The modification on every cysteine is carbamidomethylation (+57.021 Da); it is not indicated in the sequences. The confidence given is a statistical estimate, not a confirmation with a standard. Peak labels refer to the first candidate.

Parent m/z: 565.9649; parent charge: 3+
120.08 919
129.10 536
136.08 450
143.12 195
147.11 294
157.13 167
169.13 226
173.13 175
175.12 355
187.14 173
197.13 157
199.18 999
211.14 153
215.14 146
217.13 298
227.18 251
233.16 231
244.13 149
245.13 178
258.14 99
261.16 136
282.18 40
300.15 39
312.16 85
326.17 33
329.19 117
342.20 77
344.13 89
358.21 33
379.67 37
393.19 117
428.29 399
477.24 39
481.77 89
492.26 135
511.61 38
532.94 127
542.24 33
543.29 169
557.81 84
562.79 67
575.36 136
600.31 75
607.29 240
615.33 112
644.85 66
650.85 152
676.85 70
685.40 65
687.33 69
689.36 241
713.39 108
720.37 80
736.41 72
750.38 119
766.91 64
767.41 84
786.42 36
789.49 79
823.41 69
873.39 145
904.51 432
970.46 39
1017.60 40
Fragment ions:
  175.12 y(1)
  393.19 y(3)
  492.26 y(4)
  607.29 y(5)
  720.37 y(6)
  562.79 y(9)^2
  676.85 y(11)^2
  750.38 y(12)^2
  532.94 y(13)^3
  197.13 b(2)
  329.19 y(3)-CH4SO
  543.29 y(5)-CH4SO
  644.85 y(11)-CH4SO^2
  169.13 a(2)
  358.21 int. PFL
  120.08 imm F
ID: VPFLDKEFLDVAM[+15.9949]R 99%
Calculated monoisotopic mass: 1694.8702 Da; Precursor error: +1.6 ppm; Residues whose order the peaks leave open: L4-D5, K6-F8, A12-M13

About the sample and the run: Enzyme used for proteolysis: trypsin. The experiment used Q Exactive HF as its mass spectrometer.